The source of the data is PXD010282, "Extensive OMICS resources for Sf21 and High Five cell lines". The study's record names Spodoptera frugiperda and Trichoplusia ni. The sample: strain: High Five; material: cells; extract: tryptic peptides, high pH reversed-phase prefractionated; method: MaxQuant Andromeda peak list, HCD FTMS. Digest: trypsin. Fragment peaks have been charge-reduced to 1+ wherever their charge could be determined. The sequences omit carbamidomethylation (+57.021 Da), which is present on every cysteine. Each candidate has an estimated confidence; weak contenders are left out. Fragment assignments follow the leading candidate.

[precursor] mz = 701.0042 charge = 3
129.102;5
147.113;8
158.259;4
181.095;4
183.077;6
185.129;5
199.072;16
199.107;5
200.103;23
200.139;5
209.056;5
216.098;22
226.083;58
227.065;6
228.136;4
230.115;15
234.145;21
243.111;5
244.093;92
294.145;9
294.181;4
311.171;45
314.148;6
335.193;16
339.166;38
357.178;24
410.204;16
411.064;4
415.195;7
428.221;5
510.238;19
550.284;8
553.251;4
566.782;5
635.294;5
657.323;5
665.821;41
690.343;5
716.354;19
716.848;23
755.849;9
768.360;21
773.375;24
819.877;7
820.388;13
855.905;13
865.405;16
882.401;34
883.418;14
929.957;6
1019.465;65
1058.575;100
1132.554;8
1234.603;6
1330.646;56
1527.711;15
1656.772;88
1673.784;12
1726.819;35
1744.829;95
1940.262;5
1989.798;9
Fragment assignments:
mz,ion
1744.829,y16
244.093,b2
1656.772,y15-NH3
1019.465,y9
226.083,b2-H2O
1330.646,y12
665.821,y12++
339.166,b3-H2O
1726.819,y16-H2O
882.401,y8
357.178,b3
773.375,y14++
200.103,AQ internal
216.098,a2
234.145,y2
768.360,y7
716.354,y13++
510.238,y9++
335.193,y3
410.204,b4-H2O
230.115,QT internal
1527.711,y14-H2O
1673.784,y15
550.284,y5
1132.554,y10
147.113,y1
415.195,AQNT internal
819.877,b15++
227.065,b2-NH3
314.148,AQN internal
199.107,TP internal
243.111,QN internal
200.139,NI-CO internal
657.323,y12-NH3++
129.102,y1-H2O
566.782,y10++
428.221,b4
185.129,IA internal
228.136,NI internal
Sequences that fit: {"ENIAQNTPTLHNSMSQTSK": 0.99}
Elemental formula: C85H141N27O33S
Error: +0.1 ppm
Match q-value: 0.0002
Protein match: POC1 centriolar protein homolog A-like (LOC113508541, A0A7E5X4X7)
Species: Trichoplusia ni
Precursor neutral mass: 2099.991 Da